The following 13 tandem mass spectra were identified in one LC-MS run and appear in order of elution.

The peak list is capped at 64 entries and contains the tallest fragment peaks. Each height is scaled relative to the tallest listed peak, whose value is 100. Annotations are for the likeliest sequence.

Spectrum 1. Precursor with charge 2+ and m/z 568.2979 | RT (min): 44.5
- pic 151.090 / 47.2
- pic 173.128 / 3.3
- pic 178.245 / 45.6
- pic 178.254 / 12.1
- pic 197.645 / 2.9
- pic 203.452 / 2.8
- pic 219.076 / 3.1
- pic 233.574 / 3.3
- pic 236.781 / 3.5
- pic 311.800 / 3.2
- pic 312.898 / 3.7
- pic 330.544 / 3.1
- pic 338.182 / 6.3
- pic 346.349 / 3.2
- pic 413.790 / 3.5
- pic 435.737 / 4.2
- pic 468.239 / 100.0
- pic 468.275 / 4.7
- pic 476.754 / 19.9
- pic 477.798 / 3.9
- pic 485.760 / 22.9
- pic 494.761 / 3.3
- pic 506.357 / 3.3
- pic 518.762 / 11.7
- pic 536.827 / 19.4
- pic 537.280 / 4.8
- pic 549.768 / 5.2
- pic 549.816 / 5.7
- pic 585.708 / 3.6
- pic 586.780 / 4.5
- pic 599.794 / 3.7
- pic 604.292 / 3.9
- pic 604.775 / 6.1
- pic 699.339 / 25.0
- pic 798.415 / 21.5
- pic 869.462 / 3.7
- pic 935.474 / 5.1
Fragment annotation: 699.339 -> y5; 798.415 -> y6; 935.474 -> y7; 468.239 -> y7 2+; 518.762 -> y8 2+; 338.182 -> b3; 869.462 -> b7; 485.760 -> b8 2+; 476.754 -> b8-H2O 2+; 173.128 -> a2
Shortlist:
1) VTHVERFTF (near certain, 99%)
Cleavages seen: 6 of 8
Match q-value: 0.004
Measured neutral mass: 1134.581 Da

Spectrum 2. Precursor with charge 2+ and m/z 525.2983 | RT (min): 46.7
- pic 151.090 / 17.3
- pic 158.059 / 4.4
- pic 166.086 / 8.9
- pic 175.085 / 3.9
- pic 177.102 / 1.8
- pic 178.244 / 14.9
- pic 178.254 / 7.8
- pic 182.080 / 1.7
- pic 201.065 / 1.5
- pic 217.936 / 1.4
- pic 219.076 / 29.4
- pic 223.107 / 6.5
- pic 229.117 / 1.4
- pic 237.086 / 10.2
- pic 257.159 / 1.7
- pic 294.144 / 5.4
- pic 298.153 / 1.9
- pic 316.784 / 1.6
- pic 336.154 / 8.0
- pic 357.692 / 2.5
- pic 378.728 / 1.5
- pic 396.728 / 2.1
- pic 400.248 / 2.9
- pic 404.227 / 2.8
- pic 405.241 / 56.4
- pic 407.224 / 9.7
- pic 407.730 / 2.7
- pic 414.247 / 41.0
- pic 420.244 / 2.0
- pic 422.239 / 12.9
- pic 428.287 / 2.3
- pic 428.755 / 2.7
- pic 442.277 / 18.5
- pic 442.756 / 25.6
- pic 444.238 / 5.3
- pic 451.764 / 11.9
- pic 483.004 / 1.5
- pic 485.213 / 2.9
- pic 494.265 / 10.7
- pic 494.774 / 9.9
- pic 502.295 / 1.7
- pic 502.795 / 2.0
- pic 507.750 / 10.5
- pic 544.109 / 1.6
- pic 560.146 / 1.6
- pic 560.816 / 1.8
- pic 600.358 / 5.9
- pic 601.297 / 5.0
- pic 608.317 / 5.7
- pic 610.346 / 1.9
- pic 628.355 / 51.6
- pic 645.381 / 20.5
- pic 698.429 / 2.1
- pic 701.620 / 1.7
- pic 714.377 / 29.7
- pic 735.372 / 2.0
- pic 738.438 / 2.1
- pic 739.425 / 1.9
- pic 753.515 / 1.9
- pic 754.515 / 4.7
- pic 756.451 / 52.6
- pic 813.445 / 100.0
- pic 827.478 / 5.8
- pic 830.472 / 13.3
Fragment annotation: 166.086 -> y1; 223.107 -> y2; 294.144 -> y3; 422.239 -> y4; 608.317 -> y5; 442.277 -> b4; 628.355 -> b5; 756.451 -> b6; 378.728 -> b6 2+; 414.247 -> b7 2+; 442.756 -> b8 2+; 404.227 -> y4-H2O; 610.346 -> b5-H2O; 738.438 -> b6-H2O; 739.425 -> b6-NH3; 405.241 -> b7-H2O 2+; 600.358 -> a5; 257.159 -> internal KAG
Shortlist:
1) RTALWKAGF (near certain, 99%)
Cleavages seen: 5 of 8
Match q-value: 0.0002
Measured neutral mass: 1048.582 Da

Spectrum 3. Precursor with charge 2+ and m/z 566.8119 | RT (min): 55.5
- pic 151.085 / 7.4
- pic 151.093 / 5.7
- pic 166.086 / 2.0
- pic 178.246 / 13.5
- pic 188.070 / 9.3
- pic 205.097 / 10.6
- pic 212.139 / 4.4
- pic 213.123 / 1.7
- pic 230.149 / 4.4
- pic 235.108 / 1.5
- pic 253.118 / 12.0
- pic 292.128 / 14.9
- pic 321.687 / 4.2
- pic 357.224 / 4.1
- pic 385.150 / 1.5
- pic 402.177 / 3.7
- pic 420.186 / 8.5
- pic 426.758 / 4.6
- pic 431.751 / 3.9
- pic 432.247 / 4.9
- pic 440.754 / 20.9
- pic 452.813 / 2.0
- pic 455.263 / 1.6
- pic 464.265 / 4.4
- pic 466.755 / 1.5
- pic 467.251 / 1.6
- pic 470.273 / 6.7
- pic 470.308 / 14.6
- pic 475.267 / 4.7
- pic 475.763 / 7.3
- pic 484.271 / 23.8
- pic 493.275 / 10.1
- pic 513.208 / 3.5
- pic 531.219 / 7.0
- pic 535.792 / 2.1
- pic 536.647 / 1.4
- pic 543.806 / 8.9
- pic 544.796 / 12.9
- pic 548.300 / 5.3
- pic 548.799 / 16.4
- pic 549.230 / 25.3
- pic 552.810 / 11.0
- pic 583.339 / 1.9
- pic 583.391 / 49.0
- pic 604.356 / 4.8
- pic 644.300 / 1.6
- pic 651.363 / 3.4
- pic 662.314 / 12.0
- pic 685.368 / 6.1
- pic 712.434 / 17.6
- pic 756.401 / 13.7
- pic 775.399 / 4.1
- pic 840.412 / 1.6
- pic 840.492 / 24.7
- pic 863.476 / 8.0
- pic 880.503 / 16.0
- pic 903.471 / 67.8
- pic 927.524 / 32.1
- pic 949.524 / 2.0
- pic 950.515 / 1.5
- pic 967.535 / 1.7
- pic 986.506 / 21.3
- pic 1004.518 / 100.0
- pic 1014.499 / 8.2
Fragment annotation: 166.086 -> y1; 253.118 -> y2; 685.368 -> y5; 756.401 -> y6; 903.471 -> y7; 1004.518 -> y8; 230.149 -> b2; 604.356 -> b5; 880.503 -> b7; 440.754 -> b7 2+; 967.535 -> b8; 484.271 -> b8 2+; 235.108 -> y2-H2O; 986.506 -> y8-H2O; 212.139 -> b2-H2O; 213.123 -> b2-NH3; 863.476 -> b7-NH3; 431.751 -> b7-H2O 2+; 949.524 -> b8-H2O; 950.515 -> b8-NH3; 475.267 -> b8-H2O 2+
Shortlist:
1) KTFARYLSF (near certain, 99%)
Cleavages seen: 7 of 8
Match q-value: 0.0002
Measured neutral mass: 1131.609 Da

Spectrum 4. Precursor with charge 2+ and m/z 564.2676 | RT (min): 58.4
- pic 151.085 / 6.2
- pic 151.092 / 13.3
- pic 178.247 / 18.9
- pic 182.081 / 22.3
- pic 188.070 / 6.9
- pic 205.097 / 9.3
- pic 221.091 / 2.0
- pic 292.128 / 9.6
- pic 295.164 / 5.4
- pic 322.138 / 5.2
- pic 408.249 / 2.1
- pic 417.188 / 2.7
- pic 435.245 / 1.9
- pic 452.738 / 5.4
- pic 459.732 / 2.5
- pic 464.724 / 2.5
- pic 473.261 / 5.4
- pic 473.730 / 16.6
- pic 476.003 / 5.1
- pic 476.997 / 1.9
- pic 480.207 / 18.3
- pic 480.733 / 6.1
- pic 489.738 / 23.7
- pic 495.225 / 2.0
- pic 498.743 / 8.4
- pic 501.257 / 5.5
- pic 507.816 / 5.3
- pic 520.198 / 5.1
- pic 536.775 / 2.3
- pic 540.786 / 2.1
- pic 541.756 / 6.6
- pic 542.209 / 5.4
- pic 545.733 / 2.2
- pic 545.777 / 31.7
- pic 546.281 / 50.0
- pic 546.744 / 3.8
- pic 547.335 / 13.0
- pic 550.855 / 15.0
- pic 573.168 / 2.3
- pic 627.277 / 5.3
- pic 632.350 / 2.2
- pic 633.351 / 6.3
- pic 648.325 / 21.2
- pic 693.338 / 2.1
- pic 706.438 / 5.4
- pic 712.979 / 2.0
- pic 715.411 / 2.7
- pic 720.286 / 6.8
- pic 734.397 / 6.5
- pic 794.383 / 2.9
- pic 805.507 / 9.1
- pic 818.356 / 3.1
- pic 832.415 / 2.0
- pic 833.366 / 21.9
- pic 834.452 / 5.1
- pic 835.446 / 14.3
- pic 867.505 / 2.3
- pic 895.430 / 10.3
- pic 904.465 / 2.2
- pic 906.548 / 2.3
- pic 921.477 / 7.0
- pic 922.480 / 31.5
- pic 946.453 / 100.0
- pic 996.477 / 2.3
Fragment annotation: 182.081 -> y1; 480.207 -> y4; 627.277 -> y5; 501.257 -> b4; 648.325 -> b5; 832.415 -> b7; 946.453 -> b8; 473.730 -> b8 2+; 464.724 -> b8-H2O 2+; 473.261 -> a4
Shortlist:
1) RTGWFPSNY (near certain, 98%)
Cleavages seen: 4 of 8
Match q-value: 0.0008
Measured neutral mass: 1126.521 Da
Likely also present: RIM[+15.9949]EFTTTL/2 at m/z 564.29, with 435.245 -> y4; 693.338 -> b5; 794.383 -> b6; 895.430 -> b7; 996.477 -> b8

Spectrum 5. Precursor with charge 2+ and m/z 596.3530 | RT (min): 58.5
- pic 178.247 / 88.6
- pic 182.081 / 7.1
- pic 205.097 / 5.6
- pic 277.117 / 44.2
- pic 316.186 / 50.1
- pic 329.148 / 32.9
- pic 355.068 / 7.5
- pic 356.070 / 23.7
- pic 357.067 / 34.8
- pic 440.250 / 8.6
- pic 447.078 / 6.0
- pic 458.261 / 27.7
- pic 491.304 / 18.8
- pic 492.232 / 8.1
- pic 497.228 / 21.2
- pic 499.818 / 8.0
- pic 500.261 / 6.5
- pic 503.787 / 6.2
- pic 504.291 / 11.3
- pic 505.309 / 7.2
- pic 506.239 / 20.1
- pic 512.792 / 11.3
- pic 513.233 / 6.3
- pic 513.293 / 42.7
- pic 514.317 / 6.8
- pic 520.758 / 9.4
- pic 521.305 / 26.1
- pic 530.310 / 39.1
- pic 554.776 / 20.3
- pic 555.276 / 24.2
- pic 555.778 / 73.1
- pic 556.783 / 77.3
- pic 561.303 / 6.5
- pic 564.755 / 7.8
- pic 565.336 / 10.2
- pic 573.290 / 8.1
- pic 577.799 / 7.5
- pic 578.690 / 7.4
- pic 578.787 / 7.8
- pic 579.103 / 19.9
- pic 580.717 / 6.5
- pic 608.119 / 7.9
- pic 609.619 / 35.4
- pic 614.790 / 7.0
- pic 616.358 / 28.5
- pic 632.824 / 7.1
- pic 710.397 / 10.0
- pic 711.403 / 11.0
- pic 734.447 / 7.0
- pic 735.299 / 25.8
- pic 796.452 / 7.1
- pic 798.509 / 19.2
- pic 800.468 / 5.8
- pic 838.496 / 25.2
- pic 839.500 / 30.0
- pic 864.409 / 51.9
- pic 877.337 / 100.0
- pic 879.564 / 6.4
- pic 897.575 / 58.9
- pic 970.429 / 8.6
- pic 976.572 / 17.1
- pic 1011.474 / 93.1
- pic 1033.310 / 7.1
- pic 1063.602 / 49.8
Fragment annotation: 734.447 -> y6; 976.572 -> y8; 1063.602 -> y9; 458.261 -> b4; 798.509 -> b7; 897.575 -> b8; 277.117 -> y2-H2O; 440.250 -> b4-H2O; 879.564 -> b8-H2O
Shortlist:
1) KSLEKVLVEF (near certain, 99%)
Cleavages seen: 5 of 9
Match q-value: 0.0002
Measured neutral mass: 1190.691 Da

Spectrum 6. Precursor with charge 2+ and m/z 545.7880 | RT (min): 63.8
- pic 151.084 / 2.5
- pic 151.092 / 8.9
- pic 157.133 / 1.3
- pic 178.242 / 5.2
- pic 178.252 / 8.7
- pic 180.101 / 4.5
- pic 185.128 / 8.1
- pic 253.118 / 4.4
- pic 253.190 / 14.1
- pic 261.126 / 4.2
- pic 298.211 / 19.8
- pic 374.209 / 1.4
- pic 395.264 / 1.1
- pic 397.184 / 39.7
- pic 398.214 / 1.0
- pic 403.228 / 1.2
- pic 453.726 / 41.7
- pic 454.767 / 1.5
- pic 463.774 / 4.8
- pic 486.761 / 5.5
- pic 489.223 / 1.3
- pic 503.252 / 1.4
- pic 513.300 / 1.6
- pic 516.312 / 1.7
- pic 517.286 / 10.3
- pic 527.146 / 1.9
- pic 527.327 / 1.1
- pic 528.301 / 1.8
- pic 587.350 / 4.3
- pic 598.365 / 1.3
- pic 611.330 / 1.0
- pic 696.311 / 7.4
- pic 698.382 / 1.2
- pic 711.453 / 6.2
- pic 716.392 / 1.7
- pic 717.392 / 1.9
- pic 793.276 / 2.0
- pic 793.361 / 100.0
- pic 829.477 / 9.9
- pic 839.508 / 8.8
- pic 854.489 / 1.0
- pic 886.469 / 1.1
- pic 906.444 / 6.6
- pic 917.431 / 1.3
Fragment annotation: 696.311 -> y6; 793.361 -> y7; 397.184 -> y7 2+; 906.444 -> y8; 453.726 -> y8 2+; 185.128 -> b2; 298.211 -> b3; 395.264 -> b4; 886.469 -> b9; 157.133 -> a2
Shortlist:
1) LALPPGAEHW (very likely, 90%)
Cleavages seen: 4 of 9
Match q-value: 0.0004
Measured neutral mass: 1089.561 Da

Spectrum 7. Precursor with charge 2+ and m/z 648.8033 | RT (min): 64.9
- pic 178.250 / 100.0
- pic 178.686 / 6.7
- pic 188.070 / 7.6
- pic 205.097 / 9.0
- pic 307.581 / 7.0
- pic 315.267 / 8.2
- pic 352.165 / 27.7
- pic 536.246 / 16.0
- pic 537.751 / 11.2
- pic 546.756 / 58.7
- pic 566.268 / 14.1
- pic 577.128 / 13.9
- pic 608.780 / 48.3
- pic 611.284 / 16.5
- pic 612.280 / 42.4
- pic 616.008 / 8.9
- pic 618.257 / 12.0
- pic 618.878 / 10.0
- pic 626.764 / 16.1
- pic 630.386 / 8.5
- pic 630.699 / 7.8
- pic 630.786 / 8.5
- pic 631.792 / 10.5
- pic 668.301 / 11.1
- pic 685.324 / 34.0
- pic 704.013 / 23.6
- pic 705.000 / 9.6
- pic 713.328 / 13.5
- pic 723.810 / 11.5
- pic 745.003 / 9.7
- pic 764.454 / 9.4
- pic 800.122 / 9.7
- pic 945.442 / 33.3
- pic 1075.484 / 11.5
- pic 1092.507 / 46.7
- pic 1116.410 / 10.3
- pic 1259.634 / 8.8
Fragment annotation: 205.097 -> y1; 352.165 -> y2; 612.280 -> y4; 713.328 -> y5; 685.324 -> b6; 945.442 -> b8; 1092.507 -> b9; 546.756 -> b9 2+; 566.268 -> b5-H2O; 668.301 -> b6-NH3; 1075.484 -> b9-NH3; 537.751 -> b9-H2O 2+
Shortlist:
1) QSRPDTPYFW (very likely, 90%)
Cleavages seen: 4 of 9
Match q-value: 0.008
Measured neutral mass: 1295.592 Da

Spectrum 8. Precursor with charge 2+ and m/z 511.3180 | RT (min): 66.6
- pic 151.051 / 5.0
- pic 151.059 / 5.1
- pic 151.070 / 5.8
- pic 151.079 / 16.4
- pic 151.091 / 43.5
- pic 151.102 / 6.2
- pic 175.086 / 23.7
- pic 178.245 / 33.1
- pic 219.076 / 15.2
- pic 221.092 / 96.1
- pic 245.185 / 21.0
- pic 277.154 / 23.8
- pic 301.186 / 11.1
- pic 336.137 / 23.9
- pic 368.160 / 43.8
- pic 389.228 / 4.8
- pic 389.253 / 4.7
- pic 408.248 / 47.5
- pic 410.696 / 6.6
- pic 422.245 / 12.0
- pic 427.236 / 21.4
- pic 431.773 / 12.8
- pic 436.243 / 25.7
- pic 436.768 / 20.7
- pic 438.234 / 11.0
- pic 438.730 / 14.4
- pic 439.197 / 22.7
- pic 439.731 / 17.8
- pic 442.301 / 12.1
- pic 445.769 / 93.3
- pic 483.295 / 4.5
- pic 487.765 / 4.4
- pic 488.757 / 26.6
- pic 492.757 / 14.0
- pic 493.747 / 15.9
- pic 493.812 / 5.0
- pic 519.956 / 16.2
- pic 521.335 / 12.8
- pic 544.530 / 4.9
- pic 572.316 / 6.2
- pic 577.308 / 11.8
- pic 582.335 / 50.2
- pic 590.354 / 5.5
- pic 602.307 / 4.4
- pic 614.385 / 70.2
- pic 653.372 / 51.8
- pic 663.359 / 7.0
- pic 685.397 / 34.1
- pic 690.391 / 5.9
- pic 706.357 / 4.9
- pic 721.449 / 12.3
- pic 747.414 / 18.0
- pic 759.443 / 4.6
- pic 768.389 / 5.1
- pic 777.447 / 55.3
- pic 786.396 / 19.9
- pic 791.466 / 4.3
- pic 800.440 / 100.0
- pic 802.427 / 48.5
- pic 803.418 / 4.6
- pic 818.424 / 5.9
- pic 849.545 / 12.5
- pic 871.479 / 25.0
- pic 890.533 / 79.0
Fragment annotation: 245.185 -> y2; 408.248 -> y3; 521.335 -> y4; 721.449 -> y6; 849.545 -> y7; 301.186 -> b3; 614.385 -> b6; 777.447 -> b7; 389.228 -> b7 2+; 890.533 -> b8; 445.769 -> b8 2+; 483.295 -> b5-H2O; 759.443 -> b7-H2O; 436.768 -> b8-H2O 2+; 442.301 -> internal KTVI
Shortlist:
1) ATKTVIYLL (near certain, 99%)
Cleavages seen: 6 of 8
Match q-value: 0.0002
Measured neutral mass: 1020.621 Da

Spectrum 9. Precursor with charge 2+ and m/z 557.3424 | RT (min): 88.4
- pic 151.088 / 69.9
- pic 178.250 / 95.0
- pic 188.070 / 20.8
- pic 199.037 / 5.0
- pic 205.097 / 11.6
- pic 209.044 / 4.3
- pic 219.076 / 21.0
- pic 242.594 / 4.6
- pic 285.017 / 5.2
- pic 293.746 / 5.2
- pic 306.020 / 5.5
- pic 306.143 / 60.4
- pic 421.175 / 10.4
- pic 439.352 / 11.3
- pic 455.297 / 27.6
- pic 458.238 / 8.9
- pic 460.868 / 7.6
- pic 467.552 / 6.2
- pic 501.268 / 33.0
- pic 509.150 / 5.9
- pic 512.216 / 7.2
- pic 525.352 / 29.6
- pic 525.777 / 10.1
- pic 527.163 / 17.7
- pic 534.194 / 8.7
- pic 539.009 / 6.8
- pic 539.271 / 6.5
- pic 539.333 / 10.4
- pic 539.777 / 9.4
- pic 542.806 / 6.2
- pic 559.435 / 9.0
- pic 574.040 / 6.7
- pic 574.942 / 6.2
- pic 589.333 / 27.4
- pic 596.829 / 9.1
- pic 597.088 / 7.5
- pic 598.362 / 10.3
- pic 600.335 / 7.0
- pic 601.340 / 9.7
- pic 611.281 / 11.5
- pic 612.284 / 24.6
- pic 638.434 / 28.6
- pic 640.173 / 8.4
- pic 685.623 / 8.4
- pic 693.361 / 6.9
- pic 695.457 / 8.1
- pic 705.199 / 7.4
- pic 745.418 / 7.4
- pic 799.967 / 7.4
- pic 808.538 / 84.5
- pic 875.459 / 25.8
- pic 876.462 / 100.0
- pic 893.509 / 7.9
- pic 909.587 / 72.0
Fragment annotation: 205.097 -> y1; 306.143 -> y2; 589.333 -> y5; 745.418 -> y7; 525.352 -> b5; 638.434 -> b6; 695.457 -> b7; 808.538 -> b8; 909.587 -> b9; 455.297 -> b9 2+; 458.238 -> y4-H2O
Shortlist:
1) RVLGVLGLTW (near certain, 99%)
Cleavages seen: 6 of 9
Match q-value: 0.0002
Measured neutral mass: 1112.670 Da

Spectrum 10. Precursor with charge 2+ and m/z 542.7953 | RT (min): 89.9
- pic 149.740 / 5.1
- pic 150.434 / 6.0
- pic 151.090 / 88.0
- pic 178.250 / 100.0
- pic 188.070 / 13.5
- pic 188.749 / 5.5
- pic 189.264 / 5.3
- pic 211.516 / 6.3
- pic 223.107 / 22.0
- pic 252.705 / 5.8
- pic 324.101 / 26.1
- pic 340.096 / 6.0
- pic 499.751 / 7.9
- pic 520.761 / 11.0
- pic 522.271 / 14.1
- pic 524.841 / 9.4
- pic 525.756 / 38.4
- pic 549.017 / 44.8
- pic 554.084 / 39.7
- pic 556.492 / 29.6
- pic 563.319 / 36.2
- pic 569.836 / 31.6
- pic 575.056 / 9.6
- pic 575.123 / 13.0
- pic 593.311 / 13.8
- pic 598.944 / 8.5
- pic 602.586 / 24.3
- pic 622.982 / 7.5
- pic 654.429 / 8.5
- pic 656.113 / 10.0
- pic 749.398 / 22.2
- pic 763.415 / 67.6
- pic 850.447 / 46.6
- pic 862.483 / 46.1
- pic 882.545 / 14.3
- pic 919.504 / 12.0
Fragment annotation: 223.107 -> y2; 522.271 -> y4; 593.311 -> y5; 563.319 -> b5; 749.398 -> b6; 862.483 -> b7; 919.504 -> b8
Shortlist:
1) KSYLAWIGF (near certain, 99%)
Cleavages seen: 5 of 8
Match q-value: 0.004
Measured neutral mass: 1083.576 Da

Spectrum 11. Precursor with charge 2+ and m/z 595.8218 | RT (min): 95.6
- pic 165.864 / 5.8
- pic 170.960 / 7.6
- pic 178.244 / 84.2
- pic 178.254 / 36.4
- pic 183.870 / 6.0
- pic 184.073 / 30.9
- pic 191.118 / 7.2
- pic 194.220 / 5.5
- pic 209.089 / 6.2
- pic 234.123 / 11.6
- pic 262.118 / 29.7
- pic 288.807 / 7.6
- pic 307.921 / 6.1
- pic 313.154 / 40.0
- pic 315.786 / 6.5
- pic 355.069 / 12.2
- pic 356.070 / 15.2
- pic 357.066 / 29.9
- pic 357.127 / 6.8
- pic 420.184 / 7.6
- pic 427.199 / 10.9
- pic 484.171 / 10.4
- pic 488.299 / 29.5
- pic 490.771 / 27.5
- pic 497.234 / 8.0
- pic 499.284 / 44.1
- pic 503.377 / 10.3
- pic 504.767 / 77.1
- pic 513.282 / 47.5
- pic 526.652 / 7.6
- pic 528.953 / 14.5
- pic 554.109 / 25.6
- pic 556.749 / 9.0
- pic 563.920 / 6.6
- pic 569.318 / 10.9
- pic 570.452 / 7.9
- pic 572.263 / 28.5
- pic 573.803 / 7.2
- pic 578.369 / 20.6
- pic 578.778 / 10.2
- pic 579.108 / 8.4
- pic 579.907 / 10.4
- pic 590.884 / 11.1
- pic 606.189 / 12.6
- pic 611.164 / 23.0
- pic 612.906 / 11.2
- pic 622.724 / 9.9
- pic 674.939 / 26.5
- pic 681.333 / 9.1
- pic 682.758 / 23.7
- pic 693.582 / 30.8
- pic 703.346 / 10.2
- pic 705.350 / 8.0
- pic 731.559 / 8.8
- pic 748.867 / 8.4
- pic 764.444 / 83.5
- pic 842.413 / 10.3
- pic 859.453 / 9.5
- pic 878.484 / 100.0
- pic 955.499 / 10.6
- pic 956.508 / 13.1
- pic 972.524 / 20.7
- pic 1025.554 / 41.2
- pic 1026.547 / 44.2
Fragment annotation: 313.154 -> y2; 427.199 -> y3; 703.346 -> y5; 859.453 -> y6; 972.524 -> y7; 488.299 -> b4; 764.444 -> b6; 878.484 -> b7; 1025.554 -> b8; 513.282 -> b8 2+; 842.413 -> y6-NH3; 955.499 -> y7-NH3; 1026.547 -> y8-NH3; 504.767 -> b8-NH3 2+; 191.118 -> a2; 234.123 -> internal NF-CO; 262.118 -> internal NF
Shortlist:
1) FALRYLNFF (near certain, 99%)
Cleavages seen: 6 of 8
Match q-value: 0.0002
Measured neutral mass: 1189.629 Da

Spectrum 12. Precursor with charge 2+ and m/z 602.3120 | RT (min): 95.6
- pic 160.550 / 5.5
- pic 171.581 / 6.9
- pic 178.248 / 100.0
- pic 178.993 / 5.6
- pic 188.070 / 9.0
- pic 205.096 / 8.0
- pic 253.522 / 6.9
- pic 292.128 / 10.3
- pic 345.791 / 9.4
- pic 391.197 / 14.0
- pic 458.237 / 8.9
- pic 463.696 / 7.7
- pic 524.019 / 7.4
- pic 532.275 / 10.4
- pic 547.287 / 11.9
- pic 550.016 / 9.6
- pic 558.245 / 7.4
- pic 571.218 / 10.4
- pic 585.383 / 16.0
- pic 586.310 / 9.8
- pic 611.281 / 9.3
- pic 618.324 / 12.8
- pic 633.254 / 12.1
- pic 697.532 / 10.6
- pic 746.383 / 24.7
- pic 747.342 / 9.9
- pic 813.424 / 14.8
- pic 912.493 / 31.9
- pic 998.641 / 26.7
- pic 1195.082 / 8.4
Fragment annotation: 205.096 -> y1; 292.128 -> y2; 391.197 -> y3; 547.287 -> y5; 618.324 -> y6; 746.383 -> y7; 458.237 -> b4; 813.424 -> b8; 912.493 -> b9
Shortlist:
1) GTWLQAGVVSW (near certain, 99%)
Cleavages seen: 6 of 10
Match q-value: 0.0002
Measured neutral mass: 1202.609 Da

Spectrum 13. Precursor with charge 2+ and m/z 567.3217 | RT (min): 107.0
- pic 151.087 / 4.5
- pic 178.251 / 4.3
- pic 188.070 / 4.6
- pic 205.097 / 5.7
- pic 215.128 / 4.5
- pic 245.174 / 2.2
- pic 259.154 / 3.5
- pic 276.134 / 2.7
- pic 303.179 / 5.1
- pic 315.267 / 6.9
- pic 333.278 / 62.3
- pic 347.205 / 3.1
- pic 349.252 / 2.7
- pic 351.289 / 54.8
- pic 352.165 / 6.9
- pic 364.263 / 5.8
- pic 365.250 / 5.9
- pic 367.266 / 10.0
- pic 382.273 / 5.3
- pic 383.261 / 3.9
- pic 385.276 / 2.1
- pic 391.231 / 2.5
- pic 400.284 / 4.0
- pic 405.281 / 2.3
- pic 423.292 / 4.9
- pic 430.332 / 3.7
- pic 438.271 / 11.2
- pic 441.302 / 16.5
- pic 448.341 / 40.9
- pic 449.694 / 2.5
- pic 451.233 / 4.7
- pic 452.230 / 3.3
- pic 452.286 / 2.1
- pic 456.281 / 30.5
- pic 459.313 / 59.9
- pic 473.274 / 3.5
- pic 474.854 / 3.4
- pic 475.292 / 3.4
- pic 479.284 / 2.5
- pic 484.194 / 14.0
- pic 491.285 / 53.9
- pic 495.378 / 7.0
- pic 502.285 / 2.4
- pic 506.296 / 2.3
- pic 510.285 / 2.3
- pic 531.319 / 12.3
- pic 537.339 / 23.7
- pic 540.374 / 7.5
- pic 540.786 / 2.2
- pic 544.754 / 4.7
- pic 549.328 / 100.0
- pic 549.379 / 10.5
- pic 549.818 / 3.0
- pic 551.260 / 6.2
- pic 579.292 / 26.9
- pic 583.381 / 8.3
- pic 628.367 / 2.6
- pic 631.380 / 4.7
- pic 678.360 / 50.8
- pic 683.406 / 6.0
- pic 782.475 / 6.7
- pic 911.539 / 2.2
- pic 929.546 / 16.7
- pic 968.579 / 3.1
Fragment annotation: 205.097 -> y1; 352.165 -> y2; 451.233 -> y3; 579.292 -> y4; 678.360 -> y5; 456.281 -> b5; 683.406 -> b7; 782.475 -> b8; 929.546 -> b9; 438.271 -> b5-H2O; 537.339 -> b6-H2O; 911.539 -> b9-H2O; 383.261 -> internal LGIV
Shortlist:
1) ATLGIVQVFW (near certain, 99%)
Cleavages seen: 5 of 9
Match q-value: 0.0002
Measured neutral mass: 1132.629 Da

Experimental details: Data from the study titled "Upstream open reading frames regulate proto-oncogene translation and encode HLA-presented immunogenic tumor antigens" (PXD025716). The sample was sourced from Homo sapiens. HLA class I immunoaffinity purification with pan-HLA antibody W6/32 from CD34-enriched progenitor cells; peptides separated on 25 cm PepMap nano-LC column, 90 min gradient, Orbitrap Fusion Lumos, data-dependent top-speed CID, m/z 400–650. The experiment did not involve protease digestion of the sample. How were the ions fragmented? By CID.